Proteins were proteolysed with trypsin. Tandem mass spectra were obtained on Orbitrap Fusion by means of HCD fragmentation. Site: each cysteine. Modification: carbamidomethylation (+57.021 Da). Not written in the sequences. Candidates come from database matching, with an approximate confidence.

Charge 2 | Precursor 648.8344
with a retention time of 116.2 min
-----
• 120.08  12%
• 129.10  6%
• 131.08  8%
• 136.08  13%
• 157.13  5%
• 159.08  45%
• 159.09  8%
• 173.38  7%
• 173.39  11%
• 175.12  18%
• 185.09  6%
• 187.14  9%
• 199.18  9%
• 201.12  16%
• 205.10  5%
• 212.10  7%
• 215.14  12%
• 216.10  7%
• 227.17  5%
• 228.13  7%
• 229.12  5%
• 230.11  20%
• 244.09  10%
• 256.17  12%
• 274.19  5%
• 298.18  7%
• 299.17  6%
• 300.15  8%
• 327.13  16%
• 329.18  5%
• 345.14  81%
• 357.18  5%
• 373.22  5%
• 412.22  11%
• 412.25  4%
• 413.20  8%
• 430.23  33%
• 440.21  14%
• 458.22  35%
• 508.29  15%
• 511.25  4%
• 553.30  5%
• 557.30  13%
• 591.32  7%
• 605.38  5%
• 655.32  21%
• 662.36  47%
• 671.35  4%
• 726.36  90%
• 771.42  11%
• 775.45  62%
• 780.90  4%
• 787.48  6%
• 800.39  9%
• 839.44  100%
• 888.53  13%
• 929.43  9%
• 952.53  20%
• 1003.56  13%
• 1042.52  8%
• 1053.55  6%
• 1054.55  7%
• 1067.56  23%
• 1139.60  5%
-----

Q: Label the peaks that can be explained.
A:
- y1 +R, 175.12
- y2 +V, 274.19
- y4 +SF, 508.29
- y5 +M(ox), 655.32
- y6 +A, 726.36
- y7 +I, 839.44
- y8 +I, 952.53
- y9 +D, 1067.56
- b2 +TG, 159.08
- b3 +A, 230.11
- b4 +D, 345.14
- b5 +I, 458.22
- y5-CH4SO, 591.32
- y6-CH4SO, 662.36
- y7-CH4SO, 775.45
- y8-CH4SO, 888.53
- y9-CH4SO, 1003.56
- b3-H2O, 212.10
- b4-H2O, 327.13
- b5-H2O, 440.21
- b6-H2O, 553.30
- a2, 131.08
- a5, 430.23
- internal-II-CO, 199.18
- internal-DI-CO, 201.12
- internal-II, 227.17
- internal-DI, 229.12
- internal-GAD, 244.09
- internal-ADI, 300.15
- internal-GADI, 357.18
- immonium F, 120.08

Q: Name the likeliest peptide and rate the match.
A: {"TGADIIAM(ox)SFVR": "99%"}

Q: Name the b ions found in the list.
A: b2, b3, b4 and b5.

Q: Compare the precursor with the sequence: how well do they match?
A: A theoretical m/z of 648.8345 puts the error at -0.1 ppm.

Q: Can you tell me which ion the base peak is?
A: The ion at m/z 839.44 is y7, corresponding to the last 7 residues (IAMSFVR), charge 1+.